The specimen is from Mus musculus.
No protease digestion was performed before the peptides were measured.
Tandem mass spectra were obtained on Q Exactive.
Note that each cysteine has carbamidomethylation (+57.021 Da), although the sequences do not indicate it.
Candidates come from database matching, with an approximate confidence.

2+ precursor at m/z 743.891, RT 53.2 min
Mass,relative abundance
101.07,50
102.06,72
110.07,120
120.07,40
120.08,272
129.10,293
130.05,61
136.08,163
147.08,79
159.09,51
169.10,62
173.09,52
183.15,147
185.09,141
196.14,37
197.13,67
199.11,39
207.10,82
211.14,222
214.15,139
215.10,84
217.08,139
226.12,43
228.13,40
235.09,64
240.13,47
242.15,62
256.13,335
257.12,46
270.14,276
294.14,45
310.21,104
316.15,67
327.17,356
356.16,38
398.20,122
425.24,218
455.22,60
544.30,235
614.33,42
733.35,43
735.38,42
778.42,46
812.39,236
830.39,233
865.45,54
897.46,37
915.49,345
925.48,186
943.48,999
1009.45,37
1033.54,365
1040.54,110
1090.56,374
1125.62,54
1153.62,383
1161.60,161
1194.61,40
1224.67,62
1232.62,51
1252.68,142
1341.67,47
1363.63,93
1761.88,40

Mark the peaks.
120.07 -> y1 +T | 235.09 -> y2 +D | 544.30 -> y5 +PLV | 614.33 -> b5 | 830.39 -> b7 +ES | 943.48 -> b8 +L | 1040.54 -> b9 +P | 1153.62 -> b10 +L | 1252.68 -> b11 +V | 102.06 -> y1-H2O | 217.08 -> y2-H2O | 316.15 -> y3-H2O | 812.39 -> b7-H2O | 925.48 -> b8-H2O | 915.49 -> a8 | 1125.62 -> a10 | 735.38 -> precursor-NH3(2+) | 310.21 -> int(PLV) | 425.24 -> int(PLVD)

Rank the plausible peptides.
- RETNLESLPLVDT [confident, 99%]

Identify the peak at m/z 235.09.
m/z 235.09 = y2; the last 2 residues (DT), charge 1+.

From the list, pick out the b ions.
b5, b7, b8, b9, b10 and b11.